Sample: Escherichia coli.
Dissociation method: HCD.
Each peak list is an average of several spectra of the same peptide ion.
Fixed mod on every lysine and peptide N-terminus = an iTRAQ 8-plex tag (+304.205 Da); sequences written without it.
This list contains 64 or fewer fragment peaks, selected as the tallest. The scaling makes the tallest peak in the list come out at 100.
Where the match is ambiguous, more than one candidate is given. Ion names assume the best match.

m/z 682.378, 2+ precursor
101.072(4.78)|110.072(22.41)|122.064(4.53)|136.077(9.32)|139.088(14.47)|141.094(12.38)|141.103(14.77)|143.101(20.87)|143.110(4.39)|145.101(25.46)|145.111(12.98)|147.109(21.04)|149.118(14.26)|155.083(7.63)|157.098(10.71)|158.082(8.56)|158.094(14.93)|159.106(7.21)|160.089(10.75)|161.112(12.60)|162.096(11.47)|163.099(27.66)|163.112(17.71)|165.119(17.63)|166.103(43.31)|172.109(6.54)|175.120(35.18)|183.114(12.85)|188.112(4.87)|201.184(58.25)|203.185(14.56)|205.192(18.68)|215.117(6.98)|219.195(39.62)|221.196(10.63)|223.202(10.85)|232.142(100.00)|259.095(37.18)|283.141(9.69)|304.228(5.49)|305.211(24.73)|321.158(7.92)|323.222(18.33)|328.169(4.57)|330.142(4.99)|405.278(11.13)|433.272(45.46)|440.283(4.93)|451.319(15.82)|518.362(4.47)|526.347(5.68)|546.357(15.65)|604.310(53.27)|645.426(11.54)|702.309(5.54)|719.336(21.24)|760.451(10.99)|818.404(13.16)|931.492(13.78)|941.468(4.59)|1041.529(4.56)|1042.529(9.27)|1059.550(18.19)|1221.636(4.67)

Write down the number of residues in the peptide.
Its length is 10 residues.

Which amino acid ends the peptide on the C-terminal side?
Arginine, R.

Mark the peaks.
immonium Q: 101.072
y1-NH3+: 158.094
y1+: 175.120
y2-NH3+: 215.117
y2+: 232.142
cleaved tag: 305.211
y3-NH3+: 330.142
a1+: 405.278
b1+: 433.272
a2+: 518.362
b2+: 546.357
y6+: 604.310
b3+: 645.426
y7-NH3+: 702.309
y7+: 719.336
b4+: 760.451
y8+: 818.404
y9+: 931.492

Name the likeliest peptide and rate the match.
1. QLVN[Deamidated]GTVDGR | very strong

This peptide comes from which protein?
Probable phosphoglycerate mutase GpmB (gpmB, P0A7A2), residues 106 to 115.

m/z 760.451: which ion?
m/z 760.451 is labelled b4+, which refers to the first 4 residues (QLVN), charge 1+.